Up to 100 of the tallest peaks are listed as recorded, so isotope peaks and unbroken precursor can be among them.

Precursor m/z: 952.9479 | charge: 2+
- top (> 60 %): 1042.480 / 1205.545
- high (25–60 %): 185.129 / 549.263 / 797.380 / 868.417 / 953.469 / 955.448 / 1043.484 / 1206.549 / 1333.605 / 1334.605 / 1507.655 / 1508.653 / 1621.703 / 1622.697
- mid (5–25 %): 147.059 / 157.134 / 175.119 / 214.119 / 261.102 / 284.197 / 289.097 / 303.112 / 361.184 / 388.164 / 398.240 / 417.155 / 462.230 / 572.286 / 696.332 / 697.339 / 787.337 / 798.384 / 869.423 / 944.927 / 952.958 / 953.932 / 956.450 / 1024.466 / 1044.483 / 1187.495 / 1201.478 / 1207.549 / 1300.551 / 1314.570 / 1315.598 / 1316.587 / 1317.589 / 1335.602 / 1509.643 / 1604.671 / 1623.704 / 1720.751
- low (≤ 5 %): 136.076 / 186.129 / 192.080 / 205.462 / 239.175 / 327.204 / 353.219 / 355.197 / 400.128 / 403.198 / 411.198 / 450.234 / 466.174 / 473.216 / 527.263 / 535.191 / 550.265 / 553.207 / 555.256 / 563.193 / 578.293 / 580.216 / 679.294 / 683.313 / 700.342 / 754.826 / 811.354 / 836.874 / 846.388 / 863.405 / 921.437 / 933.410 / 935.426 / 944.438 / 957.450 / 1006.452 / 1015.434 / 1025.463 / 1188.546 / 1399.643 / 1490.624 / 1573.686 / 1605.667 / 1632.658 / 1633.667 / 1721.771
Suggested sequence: ALVNC(pam)QYSSATFSTGER
Match probability: 90%
Other contenders: none close
Modified residues: propionamide on C5 | Molecular formula: C80H125N23O29S | Monoisotopic mass: 1903.8734 Da | Error: +4.1 ppm | Share of listed intensity explained: 80% | Organism: Homo sapiens | Observed mass: 1903.881 Da | Order not fixed by the main ion series: A1-L2, G15-E16
Assigned peaks: y1 +R at 175.119; y3 +GE at 361.184; y4 +T at 462.230; y5 +S at 549.263; y6 +F at 696.332; y7 +T at 797.380; y8 +A at 868.417; y9 +S at 955.448; y10 +S at 1042.480; y11 +Y at 1205.545; y12 +Q at 1333.605; y13 +C(pam) at 1507.655; y14 +N at 1621.703; y14^2 at 811.354; y15 +V at 1720.751; b2 +AL at 185.129; b3 +V at 284.197; b4 +N at 398.240; b5 +C(pam) at 572.286; b6 +Q at 700.342; b7 +Y at 863.405; y10-H2O at 1024.466; y12-H2O at 1315.598; y12-NH3 at 1316.587; y13-NH3 at 1490.624; y14-NH3 at 1604.671; b5-NH3 at 555.256; b6-NH3 at 683.313; b7-NH3 at 846.388; b8-NH3 at 933.410; a2 at 157.134; precursor-NH3^2 at 944.438; VN internal at 214.119; NC(pam)-CO internal at 261.102; NC(pam) internal at 289.097; C(pam)Q internal at 303.112; LVN internal at 327.204; VNC(pam) internal at 388.164; NC(pam)Q internal at 417.155; C(pam)QY internal at 466.174; C(pam)QYS internal at 553.207; NC(pam)QY internal at 580.216; imm(Y) at 136.076; y5 iso1 at 550.265; y6 iso1 at 697.339; y7 iso1 at 798.384; y8 iso1 at 869.423; y9 iso1 at 956.450; y9 iso2 at 957.450; y10-H2O iso1 at 1025.463; y10 iso1 at 1043.484; y10 iso2 at 1044.483; y11 iso1 at 1206.549; y11 iso2 at 1207.549; y12-NH3 iso1 at 1317.589; y12 iso1 at 1334.605; y12 iso2 at 1335.602; y13 iso1 at 1508.653; y14-NH3 iso1 at 1605.667; y14 iso1 at 1622.697; y14 iso2 at 1623.704

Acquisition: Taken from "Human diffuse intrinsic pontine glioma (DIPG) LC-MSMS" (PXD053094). Taxon: Homo sapiens. The sample: material: anti-Flag immunoprecipitate from whole-cell lysate; extract: Flag affinity pull-down, SDS-PAGE gel bands. The peptides result from digestion with trypsin. The mass spectrometer used was Q Exactive HF, with HCD as the fragmentation method.